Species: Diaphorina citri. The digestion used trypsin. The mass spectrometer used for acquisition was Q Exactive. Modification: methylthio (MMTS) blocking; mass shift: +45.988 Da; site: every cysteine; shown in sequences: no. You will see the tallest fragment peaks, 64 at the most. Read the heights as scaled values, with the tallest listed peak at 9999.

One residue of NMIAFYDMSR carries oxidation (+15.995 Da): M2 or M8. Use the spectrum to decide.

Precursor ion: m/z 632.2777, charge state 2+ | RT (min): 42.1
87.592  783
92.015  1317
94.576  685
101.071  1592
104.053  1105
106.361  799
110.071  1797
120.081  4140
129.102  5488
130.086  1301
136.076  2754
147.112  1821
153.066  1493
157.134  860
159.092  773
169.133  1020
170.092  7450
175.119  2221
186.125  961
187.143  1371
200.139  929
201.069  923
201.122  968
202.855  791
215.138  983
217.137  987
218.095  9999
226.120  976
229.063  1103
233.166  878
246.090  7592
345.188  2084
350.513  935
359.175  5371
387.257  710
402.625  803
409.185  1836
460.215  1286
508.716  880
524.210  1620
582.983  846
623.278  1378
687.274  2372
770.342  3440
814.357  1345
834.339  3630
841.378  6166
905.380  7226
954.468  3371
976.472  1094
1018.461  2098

The site turns out to be M8: NMIAFYDM[Oxidation]SR. Checked against b2 at 246.090, b3 at 359.175 and y7 at 905.380: M8 fits, no fit for M2.

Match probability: 0.99
What each peak is:
104.053  immonium M
120.081  immonium F
136.076  immonium Y
175.119  y1
218.095  a2
229.063  b2-NH3
246.090  b2
345.188  y3-CH4SO
359.175  b3
409.185  y3
460.215  y4-CH4SO
524.210  y4
623.278  precursor-H2O^2
687.274  y5
770.342  y6-CH4SO
834.339  y6
841.378  y7-CH4SO
905.380  y7
954.468  y8-CH4SO
1018.461  y8